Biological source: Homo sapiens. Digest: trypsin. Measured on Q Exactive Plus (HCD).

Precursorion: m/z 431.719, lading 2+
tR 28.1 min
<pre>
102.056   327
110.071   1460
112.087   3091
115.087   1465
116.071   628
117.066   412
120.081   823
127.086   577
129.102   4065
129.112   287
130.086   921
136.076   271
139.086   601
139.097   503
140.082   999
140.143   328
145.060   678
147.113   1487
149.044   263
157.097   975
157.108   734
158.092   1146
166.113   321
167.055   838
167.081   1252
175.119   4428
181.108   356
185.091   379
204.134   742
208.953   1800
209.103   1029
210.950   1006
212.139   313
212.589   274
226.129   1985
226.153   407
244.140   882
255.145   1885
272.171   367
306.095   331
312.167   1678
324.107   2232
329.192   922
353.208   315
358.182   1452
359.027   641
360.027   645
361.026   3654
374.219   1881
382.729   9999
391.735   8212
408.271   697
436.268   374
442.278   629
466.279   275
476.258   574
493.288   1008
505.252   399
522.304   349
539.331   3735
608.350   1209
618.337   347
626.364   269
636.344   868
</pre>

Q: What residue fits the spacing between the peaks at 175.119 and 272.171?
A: The observed gap, 97.052, agrees with the residue mass of proline (P), 97.053.

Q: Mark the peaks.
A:
  112.087 imm. R-NH3
  129.112 imm. R
  157.108 y1-H2O
  158.092 y1-NH3
  175.119 y1
  226.129 b2-H3PO4
  255.145 y2-NH3
  272.171 y2
  306.095 b2-H2O
  324.107 b2
  382.729 parent-H3PO4^2
  442.278 y4
  493.288 b5-H3PO4
  522.304 y5-NH3
  539.331 y5

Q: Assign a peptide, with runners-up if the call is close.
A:
1. S(ph)RPGIPR (confidence 85%)
2. S(ph)RPIGPR (confidence 10%)
The peaks leave doubt about the order of one residue pair.

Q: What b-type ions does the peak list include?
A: b2.

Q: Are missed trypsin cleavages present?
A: No, none.

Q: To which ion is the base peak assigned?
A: The peak at m/z 382.729 comes from parent-H3PO4^2, that is, the whole peptide after loss of phosphoric acid.

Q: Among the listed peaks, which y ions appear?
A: y1, y2, y4 and y5.